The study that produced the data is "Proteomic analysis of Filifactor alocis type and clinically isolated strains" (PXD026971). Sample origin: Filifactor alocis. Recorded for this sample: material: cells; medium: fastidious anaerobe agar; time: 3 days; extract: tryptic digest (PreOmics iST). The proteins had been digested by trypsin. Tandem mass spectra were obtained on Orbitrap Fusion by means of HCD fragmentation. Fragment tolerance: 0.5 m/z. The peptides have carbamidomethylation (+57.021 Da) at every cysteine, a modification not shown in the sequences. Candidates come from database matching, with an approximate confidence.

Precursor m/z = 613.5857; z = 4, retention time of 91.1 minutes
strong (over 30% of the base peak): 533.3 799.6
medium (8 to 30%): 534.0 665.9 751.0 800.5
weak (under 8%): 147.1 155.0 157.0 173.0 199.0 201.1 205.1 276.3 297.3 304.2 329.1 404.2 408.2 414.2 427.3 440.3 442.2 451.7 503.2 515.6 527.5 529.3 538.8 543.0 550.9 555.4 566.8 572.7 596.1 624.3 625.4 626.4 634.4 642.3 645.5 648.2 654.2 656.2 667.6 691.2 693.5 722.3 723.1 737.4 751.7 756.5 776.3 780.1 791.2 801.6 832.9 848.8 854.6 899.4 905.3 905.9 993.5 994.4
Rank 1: TVAAADLLVPGIGEIIGGSQREER - fairly high, 90%
PTMs: none
Formula: C105H179N31O36
Mass error: +0.3 ppm
Intensity explained: 48%
Bonds covered: 8 of 23
Taxon: Filifactor alocis
Neutral mass: 2450.314 Da
Order not fixed by the main ion series: T1-V2, L8-V9, G11-I12, G13-E22, E23-R24
What each peak is: 201.1 is b2; 304.2 is y2; 414.2 is b5; 529.3 is b6; 533.3 is y15+++; 642.3 is b7; 665.9 is y12++; 751.0 is y14++; 799.6 is y15++; 854.6 is b9